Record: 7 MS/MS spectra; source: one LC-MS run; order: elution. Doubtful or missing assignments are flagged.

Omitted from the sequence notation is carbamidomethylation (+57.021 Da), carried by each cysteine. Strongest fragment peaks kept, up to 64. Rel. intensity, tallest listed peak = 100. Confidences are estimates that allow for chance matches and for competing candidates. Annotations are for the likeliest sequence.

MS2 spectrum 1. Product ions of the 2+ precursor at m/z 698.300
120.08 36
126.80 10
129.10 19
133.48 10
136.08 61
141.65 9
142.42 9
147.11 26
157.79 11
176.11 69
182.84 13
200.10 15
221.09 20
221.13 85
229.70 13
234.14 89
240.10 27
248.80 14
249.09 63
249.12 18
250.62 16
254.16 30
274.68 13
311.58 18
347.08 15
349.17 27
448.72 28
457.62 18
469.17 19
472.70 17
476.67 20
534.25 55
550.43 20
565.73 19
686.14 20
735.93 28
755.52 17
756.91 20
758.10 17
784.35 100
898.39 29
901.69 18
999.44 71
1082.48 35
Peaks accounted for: 147.11 -> y1 +K, 234.14 -> y2 +S, 349.17 -> y3 +D, 534.25 -> y5 +AN, 784.35 -> y7 +SY, 898.39 -> y8 +N, 999.44 -> y9 +T, 249.12 -> b2 +FT, 129.10 -> y1-H2O, 1082.48 -> y10-CH4SO, 221.13 -> a2, 221.09 -> internal TM[Oxidation]-CO, 249.09 -> internal TM[Oxidation], 120.08 -> imm F, 136.08 -> imm Y
Top candidate: FTM[Oxidation]TNSYANDSK selected as M+1
Chance of being right: 99%
Formula: C58H87N15O23S | Protein: Vacuolar membrane protein YNL058C (YNL058C, P53947) | Residues the ladder does not order: F1-T2, S6-Y7, A8-N9

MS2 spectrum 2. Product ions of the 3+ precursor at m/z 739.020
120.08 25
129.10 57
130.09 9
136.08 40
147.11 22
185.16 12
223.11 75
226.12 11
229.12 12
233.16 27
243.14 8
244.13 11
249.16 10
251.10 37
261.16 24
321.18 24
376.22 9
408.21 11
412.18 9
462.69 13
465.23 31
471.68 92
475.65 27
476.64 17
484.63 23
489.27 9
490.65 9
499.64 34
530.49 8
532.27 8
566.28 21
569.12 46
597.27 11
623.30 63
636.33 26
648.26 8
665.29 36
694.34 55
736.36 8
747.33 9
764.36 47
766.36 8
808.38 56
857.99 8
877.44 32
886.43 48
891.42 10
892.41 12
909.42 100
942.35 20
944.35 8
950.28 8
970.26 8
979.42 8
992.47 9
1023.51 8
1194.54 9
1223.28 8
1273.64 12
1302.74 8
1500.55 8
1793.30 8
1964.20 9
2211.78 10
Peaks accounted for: 147.11 -> y1 +K, 321.18 -> y3 +SS, 408.21 -> y4 +S, 465.23 -> y5 +G, 566.28 -> y6 +T, 623.30 -> y7 +G, 694.34 -> y8 +A, 808.38 -> y9 +N, 909.42 -> y10 +T, 243.14 -> b2 +KN, 665.29 -> b6, 764.36 -> b7 +V, 877.44 -> b8 +L, 992.47 -> b9 +D, 597.27 -> b11++ +NS, 129.10 -> y1-H2O, 130.09 -> y1-NH3, 891.42 -> y10-H2O, 892.41 -> y10-NH3, 226.12 -> b2-NH3, 648.26 -> b6-NH3, 747.33 -> b7-NH3, 736.36 -> a7, 223.11 -> internal SY-CO, 229.12 -> internal LD, 251.10 -> internal SY, 136.08 -> imm Y
Top candidate: KNN[Deamidated]GSYVLDNSLTNAGTGSSSK
Chance of being right: 85%
Other possibilities: KN[Deamidated]NGSYVLDNSLTNAGTGSSSK, 10%
The fragments leave the site open.
Formula: C90H147N27O38 | Protein: Ras-like protein 1 (RAS1, P01119) | Residues the ladder does not order: K1-N2, N3-Y6, N10-S11

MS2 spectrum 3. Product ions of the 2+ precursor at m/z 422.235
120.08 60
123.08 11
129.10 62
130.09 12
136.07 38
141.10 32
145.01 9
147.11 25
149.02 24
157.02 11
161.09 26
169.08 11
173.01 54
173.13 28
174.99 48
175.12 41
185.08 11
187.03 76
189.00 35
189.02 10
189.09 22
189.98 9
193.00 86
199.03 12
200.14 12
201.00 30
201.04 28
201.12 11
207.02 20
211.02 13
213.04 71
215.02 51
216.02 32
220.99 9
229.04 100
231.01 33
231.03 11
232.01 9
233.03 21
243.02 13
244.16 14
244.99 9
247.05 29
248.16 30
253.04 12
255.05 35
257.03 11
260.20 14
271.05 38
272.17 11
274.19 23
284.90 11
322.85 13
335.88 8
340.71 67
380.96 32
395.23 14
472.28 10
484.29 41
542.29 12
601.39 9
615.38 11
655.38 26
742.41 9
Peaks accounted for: 147.11 -> y1 +K, 248.16 -> y2 +T, 395.23 -> y3 +F, 542.29 -> y4 +F, 655.38 -> y5 +I, 742.41 -> y6 +S, 189.09 -> b2 +TS, 129.10 -> y1-H2O, 130.09 -> y1-NH3, 161.09 -> a2, 120.08 -> imm F
Top candidate: TSIFFTK
Chance of being right: 90%
Formula: C41H62N8O11 | Protein: Dolichyl-diphosphooligosaccharide--protein glycosyltransferase subunit 3 (OST3, P48439) | Residues the ladder does not order: none

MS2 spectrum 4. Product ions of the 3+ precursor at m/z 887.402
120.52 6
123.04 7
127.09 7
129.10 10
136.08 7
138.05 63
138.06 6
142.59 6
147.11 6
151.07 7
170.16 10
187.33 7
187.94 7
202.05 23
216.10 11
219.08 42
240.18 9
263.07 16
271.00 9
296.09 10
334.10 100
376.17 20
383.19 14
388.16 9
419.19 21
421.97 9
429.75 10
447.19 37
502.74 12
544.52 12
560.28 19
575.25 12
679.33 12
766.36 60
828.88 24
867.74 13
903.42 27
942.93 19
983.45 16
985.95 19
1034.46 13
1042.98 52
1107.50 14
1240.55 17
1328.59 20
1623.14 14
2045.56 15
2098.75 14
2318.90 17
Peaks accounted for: 679.33 -> y7, 766.36 -> y8 +S, 903.42 -> y9 +H, 1240.55 -> y12 +SSY, 985.95 -> y19++, 1042.98 -> y20++ +N, 219.08 -> b2 +AM[Oxidation], 334.10 -> b3 +D, 447.19 -> b4 +L, 575.25 -> b5 +Q, 560.28 -> y6-H2O, 1034.46 -> y20-NH3++, 383.19 -> b4-CH4SO, 419.19 -> a4, 216.10 -> internal SQ, 263.07 -> internal M[Oxidation]D, 388.16 -> internal SYH, 136.08 -> imm Y
Top candidate: AM[Oxidation]DLQNSLDSQLSSSYHSTASSASR selected as M+1
Chance of being right: 90%
Formula: C106H171N33O45S | Protein: Serine/threonine-protein kinase KIN2 (KIN2, P13186) | Residues the ladder does not order: A1-M2, S7-S13, S14-Y16, T19-R25

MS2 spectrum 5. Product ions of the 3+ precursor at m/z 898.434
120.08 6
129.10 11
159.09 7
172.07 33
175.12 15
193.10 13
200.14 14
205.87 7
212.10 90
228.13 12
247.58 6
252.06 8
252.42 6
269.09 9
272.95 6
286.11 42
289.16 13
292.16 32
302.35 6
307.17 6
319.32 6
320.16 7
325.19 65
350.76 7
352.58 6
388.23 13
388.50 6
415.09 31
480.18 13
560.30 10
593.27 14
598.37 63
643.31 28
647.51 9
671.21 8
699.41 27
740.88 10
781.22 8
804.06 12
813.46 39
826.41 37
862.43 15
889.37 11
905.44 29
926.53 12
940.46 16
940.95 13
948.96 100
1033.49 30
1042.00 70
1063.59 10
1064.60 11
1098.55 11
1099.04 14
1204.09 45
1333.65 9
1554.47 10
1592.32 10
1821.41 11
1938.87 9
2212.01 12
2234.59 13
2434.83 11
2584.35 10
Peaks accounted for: 175.12 -> y1 +R, 289.16 -> y2 +N, 388.23 -> y3 +V, 598.37 -> y5 +PI, 699.41 -> y6 +T, 813.46 -> y7 +N, 926.53 -> y8 +L, 1063.59 -> y9 +H, 740.88 -> y13++, 826.41 -> y15++ +GN, 905.44 -> y17++ +SA, 948.96 -> y18++ +S, 1042.00 -> y19++ +W, 1204.09 -> y22++ +PNI, 172.07 -> b2 +NG, 286.11 -> b3 +N, 1033.49 -> y19-NH3++, 269.09 -> b3-NH3, 480.18 -> b5-NH3, 593.27 -> b6-NH3, 200.14 -> internal NI-CO, 212.10 -> internal NP, 228.13 -> internal NI, 325.19 -> internal PNI, 159.09 -> imm W, 1064.60 -> y9 isotope
Top candidate: NGNPNIWSSAGNSNTDHLNTPIVNR selected as M+1
Chance of being right: 99%
Formula: C112H174N38O40 | Protein: mRNA-binding protein PUF2 (PUF2, Q12221) | Residues the ladder does not order: N1-G2, P4-I6, S9-A10, G11-N12, S13-D16, P21-I22

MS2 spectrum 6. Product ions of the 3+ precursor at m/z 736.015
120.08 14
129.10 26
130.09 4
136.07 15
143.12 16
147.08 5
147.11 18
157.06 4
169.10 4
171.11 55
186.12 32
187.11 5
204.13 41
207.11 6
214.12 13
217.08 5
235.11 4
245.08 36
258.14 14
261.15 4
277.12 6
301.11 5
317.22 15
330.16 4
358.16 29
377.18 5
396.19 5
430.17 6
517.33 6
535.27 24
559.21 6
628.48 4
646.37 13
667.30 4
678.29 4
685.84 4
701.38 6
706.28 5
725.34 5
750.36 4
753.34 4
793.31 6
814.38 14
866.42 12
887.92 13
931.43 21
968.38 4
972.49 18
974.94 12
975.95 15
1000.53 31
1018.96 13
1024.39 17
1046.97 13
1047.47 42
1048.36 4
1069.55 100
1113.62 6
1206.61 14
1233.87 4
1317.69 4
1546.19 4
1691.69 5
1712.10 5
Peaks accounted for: 147.11 -> y1 +K, 204.13 -> y2 +G, 317.22 -> y3 +L, 517.33 -> y5 +SL, 646.37 -> y6 +E, 972.49 -> y9 +PND, 1069.55 -> y10 +P, 535.27 -> y10++, 1206.61 -> y11 +H, 814.38 -> y14++ +EEY, 887.92 -> y15++ +F, 931.43 -> y16++ +S, 974.94 -> y17++ +S, 1046.97 -> y19++ +GS, 171.11 -> b2 +IG, 258.14 -> b3 +S, 129.10 -> y1-H2O, 130.09 -> y1-NH3, 186.12 -> y2-H2O, 187.11 -> y2-NH3, 143.12 -> a2, 207.11 -> internal SF-CO, 217.08 -> internal ES, 235.11 -> internal SF, 245.08 -> internal DE, 277.12 -> internal FE, 330.16 -> internal ESL, 430.17 -> internal EYH, 559.21 -> internal EEYH, 120.08 -> imm F, 136.07 -> imm Y
Top candidate: IGSSSFEEYHPPNDESLLGK
Chance of being right: 99%
Formula: C97H144N24O35 | Protein: Dolichyl-diphosphooligosaccharide--protein glycosyltransferase subunit 1 (OST1, P41543) | Residues the ladder does not order: E7-Y9, P12-D14, S16-L17

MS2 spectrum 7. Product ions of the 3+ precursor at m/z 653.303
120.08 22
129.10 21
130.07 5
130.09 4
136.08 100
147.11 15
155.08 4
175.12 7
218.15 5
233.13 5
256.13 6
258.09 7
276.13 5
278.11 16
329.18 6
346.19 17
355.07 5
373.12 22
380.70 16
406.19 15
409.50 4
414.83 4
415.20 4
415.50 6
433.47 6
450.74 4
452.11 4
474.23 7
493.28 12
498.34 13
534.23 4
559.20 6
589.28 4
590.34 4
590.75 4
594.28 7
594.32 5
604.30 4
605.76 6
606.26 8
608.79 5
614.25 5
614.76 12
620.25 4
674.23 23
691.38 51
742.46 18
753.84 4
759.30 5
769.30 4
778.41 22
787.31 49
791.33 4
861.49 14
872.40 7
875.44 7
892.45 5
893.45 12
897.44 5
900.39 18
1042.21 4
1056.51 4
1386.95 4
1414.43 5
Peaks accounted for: 147.11 -> y1 +K, 218.15 -> y2 +A, 493.28 -> y4 +FQ, 594.32 -> y5 +T, 691.38 -> y6 +P, 346.19 -> y6++, 778.41 -> y7 +S, 787.31 -> b6, 900.39 -> b7 +I, 129.10 -> y1-H2O, 130.09 -> y1-NH3, 329.18 -> y3-NH3, 380.70 -> y7-H2O++, 769.30 -> b6-H2O, 872.40 -> a7, 258.09 -> internal PC, 276.13 -> internal FQ, 373.12 -> internal PCD, 415.20 -> internal WDI, 474.23 -> internal PTFQ, 559.20 -> internal PCDW, 674.23 -> internal PCDWD, 120.08 -> imm F, 136.08 -> imm Y
Top candidate: IPCDWDIYN[Deamidated]SPTFQAK selected as M+2
Chance of being right: 75%
Other possibilities: IPCDWDIYNSPTFQAK selected as M+3, 15%
A deamidated peptide is hard to tell from a heavier isotope of the unmodified one.
Protein: Uncharacterized endoplasmic reticulum membrane protein YJR015W (YJR015W, P47090)

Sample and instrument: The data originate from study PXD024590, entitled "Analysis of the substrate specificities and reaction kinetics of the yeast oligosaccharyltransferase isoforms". Derived from Saccharomyces cerevisiae. Immunopurified OST complexes (Ost4-1D4 tag) digested by FASP with trypsin; for site occupancy, peptides deglycosylated with EndoH; C18 ZipTip desalting; nanoLC C18 on Q Exactive, HCD data-dependent MS/MS (400–2000 m/z for occupancy, 800–2000 m/z for glycoprofiling). Conditions of this sample: strain: BY4742 derivative; material: purified oligosaccharyltransferase complex; genotype: OST3 complex only (ost6 deletion, OST3 overexpression, OST4-1D4 tag); extract: tryptic peptides, EndoH deglycosylated. The proteins had been digested by trypsin. Mass spectrometer: Q Exactive. Fragmentation method: HCD.